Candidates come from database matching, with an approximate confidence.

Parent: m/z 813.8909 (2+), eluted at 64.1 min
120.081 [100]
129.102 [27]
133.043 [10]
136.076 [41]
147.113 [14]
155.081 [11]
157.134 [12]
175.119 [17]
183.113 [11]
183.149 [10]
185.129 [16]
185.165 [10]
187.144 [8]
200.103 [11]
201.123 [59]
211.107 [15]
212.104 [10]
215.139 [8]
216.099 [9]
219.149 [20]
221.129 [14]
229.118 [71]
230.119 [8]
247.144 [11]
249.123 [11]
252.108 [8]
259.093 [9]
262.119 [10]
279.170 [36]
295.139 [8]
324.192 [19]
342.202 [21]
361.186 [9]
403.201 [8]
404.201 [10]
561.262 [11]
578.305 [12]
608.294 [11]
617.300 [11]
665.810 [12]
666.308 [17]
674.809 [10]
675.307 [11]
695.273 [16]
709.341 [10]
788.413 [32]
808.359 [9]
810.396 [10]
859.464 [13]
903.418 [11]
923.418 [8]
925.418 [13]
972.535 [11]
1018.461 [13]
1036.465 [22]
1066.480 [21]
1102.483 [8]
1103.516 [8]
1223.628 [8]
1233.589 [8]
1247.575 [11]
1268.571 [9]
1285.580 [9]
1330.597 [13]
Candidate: EVIANEEHNPNTFL
Confidence: 85%
Mods: none
Calculated monoisotopic mass: 1625.7686 Da
Error: -0.8 ppm
Share of listed intensity explained: 51%
Backbone bonds with an ion: 4 of 13
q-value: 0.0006
Protein match: Nucleolar GTP-binding protein 2 (GL50803_0089887, A8B612)
Position in protein: 82-95
Protein's organism: Giardia intestinalis
Precursor neutral mass: 1625.767 Da
Cleavage: one end was not made by the enzyme
Explained peaks: 120.081 is immonium F, 157.134 is internal IA-CO, 185.129 is internal IA, 201.123 is a2, 211.107 is b2-H2O, 212.104 is internal NP, 216.099 is internal NT, 221.129 is internal TF-CO, 229.118 is b2, 230.119 is b2 isotope, 249.123 is internal TF, 252.108 is internal HN, 259.093 is internal EE, 279.170 is y2, 324.192 is b3-H2O, 342.202 is b3, 665.810 is b12-H2O^2+, 666.308 is b12-H2O^2+ isotope, 674.809 is b12^2+, 675.307 is b12^2+ isotope, 1018.461 is b9-H2O, 1036.465 is b9, 1285.580 is y11, 1330.597 is b12-H2O

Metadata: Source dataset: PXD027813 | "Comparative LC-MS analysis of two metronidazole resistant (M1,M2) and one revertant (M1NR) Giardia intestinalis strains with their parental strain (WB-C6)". Source species: Giardia lamblia ATCC 50803. Recorded for this sample: material: trophozoite cells; medium: TYI-S-33; strain: WB-C6; genotype: parental, metronidazole sensitive. Digestion was done with trypsin. The instrument in this experiment was Q Exactive Plus; ions were fragmented by HCD.